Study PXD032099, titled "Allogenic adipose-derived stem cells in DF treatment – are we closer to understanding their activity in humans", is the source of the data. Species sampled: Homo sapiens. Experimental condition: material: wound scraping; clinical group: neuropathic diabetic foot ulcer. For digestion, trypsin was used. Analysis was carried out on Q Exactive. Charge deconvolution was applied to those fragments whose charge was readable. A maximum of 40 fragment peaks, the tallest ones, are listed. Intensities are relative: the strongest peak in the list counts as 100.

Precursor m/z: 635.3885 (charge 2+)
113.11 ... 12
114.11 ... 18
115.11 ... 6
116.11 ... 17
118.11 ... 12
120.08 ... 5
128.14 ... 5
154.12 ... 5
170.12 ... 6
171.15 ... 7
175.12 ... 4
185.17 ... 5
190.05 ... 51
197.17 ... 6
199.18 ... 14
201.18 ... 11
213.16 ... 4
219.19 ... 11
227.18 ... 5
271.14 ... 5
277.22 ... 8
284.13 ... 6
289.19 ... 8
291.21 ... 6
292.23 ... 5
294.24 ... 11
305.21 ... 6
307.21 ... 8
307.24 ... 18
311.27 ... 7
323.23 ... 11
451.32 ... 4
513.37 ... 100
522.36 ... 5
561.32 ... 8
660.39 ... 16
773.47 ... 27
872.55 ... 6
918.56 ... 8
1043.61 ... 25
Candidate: LLGNVLVCVLAR
Reliability: fairly confident, 90%
Neutral mass: 1268.762 Da
What each peak is: 175.12 -> y1, 561.32 -> y5, 660.39 -> y6, 773.47 -> y7, 872.55 -> y8, 1043.61 -> y10, 227.18 -> b2, 199.18 -> a2, 271.14 -> GNV internal